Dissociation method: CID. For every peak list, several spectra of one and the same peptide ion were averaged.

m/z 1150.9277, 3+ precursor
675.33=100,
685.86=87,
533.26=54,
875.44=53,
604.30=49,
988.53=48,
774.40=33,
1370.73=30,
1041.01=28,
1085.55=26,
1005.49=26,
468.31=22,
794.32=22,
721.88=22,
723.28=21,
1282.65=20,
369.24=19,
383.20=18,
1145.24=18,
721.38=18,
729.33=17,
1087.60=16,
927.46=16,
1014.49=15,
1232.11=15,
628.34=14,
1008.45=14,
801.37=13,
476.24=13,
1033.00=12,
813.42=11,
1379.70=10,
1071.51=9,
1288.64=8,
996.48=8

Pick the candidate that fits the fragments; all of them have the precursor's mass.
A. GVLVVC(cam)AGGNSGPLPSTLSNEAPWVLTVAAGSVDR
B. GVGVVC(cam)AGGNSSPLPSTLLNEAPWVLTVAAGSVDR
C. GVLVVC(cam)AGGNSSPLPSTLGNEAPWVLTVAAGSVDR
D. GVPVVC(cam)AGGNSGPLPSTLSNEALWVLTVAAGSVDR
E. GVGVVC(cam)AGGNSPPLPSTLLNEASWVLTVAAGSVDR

A = GVLVVC(cam)AGGNSGPLPSTLSNEAPWVLTVAAGSVDR. How many b and y ions does each candidate match? 19 for A, 11 for B, 17 for C, 8 for D and 8 for E.

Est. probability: 0.99
Fragment assignments: 369.24: b4 | 383.20: int(PWV) | 468.31: b5 | 476.24: y4 | 533.26: y5 | 604.30: y6 | 628.34: b6 | 675.33: y7 | 685.86: y13^2 | 721.38: y14^2 | 721.88: y14^2 isotope | 774.40: y8 | 813.42: b9 | 875.44: y9 | 927.46: b10 | 988.53: y10 | 996.48: b11-H2O | 1014.49: b11 | 1071.51: b12 | 1085.55: y21^2 | 1087.60: y11 | 1145.24: precursor-NH3^3 | 1370.73: y13